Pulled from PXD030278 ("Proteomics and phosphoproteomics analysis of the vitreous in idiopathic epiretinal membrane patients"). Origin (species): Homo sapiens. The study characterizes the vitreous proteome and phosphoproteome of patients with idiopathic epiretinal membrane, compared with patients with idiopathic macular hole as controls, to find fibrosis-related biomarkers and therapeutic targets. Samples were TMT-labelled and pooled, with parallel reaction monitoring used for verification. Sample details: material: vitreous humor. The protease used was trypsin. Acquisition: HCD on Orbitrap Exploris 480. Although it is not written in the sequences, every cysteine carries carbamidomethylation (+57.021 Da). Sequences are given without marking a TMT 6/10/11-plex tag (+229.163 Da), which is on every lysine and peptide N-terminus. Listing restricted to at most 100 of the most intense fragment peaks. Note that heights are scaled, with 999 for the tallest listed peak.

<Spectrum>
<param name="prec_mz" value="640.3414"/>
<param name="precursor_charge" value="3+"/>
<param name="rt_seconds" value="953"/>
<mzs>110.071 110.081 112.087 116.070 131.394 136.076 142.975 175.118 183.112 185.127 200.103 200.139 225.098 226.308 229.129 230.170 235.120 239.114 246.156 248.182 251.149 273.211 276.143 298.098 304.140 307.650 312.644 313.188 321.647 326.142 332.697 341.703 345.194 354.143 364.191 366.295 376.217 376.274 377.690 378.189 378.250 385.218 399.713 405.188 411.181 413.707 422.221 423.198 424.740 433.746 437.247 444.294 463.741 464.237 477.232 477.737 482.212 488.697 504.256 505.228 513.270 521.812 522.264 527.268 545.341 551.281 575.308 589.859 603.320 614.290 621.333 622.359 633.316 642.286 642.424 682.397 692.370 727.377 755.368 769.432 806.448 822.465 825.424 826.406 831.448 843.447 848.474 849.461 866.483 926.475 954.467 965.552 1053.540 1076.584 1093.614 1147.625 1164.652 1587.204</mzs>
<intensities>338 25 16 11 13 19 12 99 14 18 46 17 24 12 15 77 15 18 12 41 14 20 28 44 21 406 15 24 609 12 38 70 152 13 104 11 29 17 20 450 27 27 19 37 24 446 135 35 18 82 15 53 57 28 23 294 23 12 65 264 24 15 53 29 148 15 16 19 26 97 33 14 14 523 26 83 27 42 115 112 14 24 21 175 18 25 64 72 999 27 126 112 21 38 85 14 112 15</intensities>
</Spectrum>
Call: DCHLAQVPSHTVVAR, probability 99%
Elemental formula: C79[13C]4H136N25[15N]O24S
Bond coverage: 13 of 14
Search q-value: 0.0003
From protein: Serotransferrin (TF, P02787)
Residues: 259-273
Neutral mass: 1918.002 Da
Labelled peaks: imm. H = 110.071, imm. R-NH3 = 112.087, y1 = 175.118, LA internal = 185.127, AQ internal = 200.103, SH internal = 225.098, y2-NH3 = 229.129, tag ion = 230.170, HT internal = 239.114, y2 = 246.156, HL internal = 251.149, CH internal = 298.098, b3-H2O++ = 312.644, LAQ internal = 313.188, b3++ = 321.647, y6-H2O++ = 332.697, y6++ = 341.703, b1 = 345.194, y7-H2O++ = 376.217, b4++ = 378.189, y7++ = 385.218, CHL internal = 411.181, b5++ = 413.707, PSHT internal = 423.198, y8-H2O++ = 424.740, y8++ = 433.746, HTVV internal = 437.247, y4 = 444.294, a2 = 477.232, b6++ = 477.737, b2 = 505.228, PSHTV internal = 522.264, b7++ = 527.268, y5 = 545.341, a3 = 614.290, PSHTVV internal = 621.333, b3 = 642.286, y6 = 682.397, a4 = 727.377, b4 = 755.368, y7 = 769.432, b5 = 826.406, y8-H2O = 848.474, y8-NH3 = 849.461, y8 = 866.483, a6 = 926.475, b6 = 954.467, y9 = 965.552, b7 = 1053.540, y10-NH3 = 1076.584, y10 = 1093.614, y11-NH3 = 1147.625, y11 = 1164.652